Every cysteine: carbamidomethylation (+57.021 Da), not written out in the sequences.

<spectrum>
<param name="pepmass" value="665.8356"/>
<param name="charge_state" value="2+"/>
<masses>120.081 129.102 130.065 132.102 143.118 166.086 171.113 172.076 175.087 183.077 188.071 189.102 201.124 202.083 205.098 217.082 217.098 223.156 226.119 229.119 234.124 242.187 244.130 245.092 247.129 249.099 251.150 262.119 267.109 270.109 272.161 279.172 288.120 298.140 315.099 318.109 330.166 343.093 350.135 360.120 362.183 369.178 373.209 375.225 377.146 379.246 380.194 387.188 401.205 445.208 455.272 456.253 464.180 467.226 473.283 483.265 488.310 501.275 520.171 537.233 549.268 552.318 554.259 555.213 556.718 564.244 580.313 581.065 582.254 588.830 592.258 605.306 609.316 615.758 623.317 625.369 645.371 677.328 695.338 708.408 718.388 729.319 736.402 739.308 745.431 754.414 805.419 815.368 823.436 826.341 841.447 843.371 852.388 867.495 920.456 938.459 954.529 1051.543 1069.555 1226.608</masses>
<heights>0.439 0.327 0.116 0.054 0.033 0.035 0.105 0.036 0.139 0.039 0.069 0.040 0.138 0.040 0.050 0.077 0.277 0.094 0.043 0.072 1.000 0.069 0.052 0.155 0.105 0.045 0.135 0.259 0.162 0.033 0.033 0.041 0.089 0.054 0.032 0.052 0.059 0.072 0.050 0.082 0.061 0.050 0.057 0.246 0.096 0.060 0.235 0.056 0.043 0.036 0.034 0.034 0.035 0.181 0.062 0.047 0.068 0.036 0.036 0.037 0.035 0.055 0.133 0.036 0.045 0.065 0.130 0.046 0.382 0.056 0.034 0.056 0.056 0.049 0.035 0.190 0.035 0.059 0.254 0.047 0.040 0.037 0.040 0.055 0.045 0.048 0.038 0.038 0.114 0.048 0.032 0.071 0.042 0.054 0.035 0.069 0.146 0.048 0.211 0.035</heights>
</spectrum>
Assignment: NFDSLEHIKDL
Conf.: confident, 99%
Mods: none | Calculated mass: 1329.6565 Da | Error: +0.1 ppm | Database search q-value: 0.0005 | Taxon: Caenorhabditis elegans | Stretches of unproven order: N1-F2
Interpreted peaks:
- 120.08: imm(F)
- 132.10: y1
- 229.12: y2-18
- 234.12: a2
- 245.09: b2-17
- 247.13: y2
- 262.12: b2
- 330.17: internal SLE
- 350.14: internal FDS
- 360.12: b3-17
- 362.18: internal LEH-18
- 375.23: y3
- 377.15: b3
- 379.25: internal HIK
- 380.19: internal LEH
- 464.18: b4
- 467.23: internal SLEH
- 488.31: y4
- 625.37: y5
- 736.40: y6-18
- 754.41: y6
- 815.37: a7
- 826.34: b7-17
- 843.37: b7
- 867.50: y7
- 954.53: y8
- 1051.54: y9-18
- 1069.56: y9

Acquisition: The specimen is from Caenorhabditis elegans. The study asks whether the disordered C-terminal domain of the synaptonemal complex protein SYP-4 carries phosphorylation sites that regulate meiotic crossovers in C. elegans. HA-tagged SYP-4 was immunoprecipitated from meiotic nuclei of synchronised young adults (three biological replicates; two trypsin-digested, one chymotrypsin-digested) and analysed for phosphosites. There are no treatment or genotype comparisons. Experimental condition: strain: syp-4::ha(ie29); gfp::cosa-1(meIs8); genotype: HA-tagged SYP-4, GFP-tagged COSA-1; material: meiotic nuclei from germline; time: young adult (48 hours after L1); medium: peptone-enriched nematode growth medium with E. coli OP50; treatment: bait: anti-HA antibody (SYP-4::HA); extract: anti-HA immunoprecipitation, in-gel digestion. Digestion protease: chymotrypsin.